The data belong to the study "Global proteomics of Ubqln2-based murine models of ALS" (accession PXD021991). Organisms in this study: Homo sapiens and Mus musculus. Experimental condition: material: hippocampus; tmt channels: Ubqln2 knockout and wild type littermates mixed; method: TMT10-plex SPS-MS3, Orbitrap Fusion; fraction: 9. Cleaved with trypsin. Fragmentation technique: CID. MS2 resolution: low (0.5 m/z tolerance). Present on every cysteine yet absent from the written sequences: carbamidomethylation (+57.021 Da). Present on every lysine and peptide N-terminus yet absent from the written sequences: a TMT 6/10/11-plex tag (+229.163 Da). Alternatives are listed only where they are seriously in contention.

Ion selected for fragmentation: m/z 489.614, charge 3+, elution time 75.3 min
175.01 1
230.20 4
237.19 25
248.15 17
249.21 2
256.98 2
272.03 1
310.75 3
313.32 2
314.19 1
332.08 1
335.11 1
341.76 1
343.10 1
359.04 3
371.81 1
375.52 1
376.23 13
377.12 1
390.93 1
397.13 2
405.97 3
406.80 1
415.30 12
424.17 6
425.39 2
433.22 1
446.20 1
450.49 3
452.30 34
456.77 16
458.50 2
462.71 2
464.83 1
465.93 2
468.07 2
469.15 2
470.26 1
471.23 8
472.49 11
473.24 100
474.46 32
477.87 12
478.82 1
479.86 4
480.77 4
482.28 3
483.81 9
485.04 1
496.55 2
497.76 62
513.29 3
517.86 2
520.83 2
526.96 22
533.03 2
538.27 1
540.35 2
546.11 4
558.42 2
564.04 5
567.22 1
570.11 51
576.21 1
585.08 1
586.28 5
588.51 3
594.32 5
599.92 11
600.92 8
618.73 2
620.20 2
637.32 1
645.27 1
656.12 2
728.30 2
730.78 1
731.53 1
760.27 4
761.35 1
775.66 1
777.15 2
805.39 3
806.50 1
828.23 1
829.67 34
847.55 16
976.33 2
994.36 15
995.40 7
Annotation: 376.23: y1 +K | 473.24: y2 +P | 237.19: y2 2+ | 310.75: y3 2+ +F | 471.23: b2 +IQ | 558.42: b3 +S | 760.27: b5 +SD | 847.55: b6 +S | 424.17: b6 2+ | 994.36: b7 +F | 497.76: b7 2+ | 805.39: y5-NH3 | 540.35: b3-H2O | 415.30: b6-H2O 2+ | 483.81: precursor-H2O 3+ | 377.12: y1 isotope | 761.35: b5 isotope | 806.50: y5-NH3 isotope | 995.40: b7 isotope
Sequence: IQSSDSFPK
Confidence: very high, 99%
PTMs: only the fixed ones | Theoretical neutral mass: 1465.8182 Da | Share of listed intensity explained: 44% | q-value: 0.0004 | Organism: Mus musculus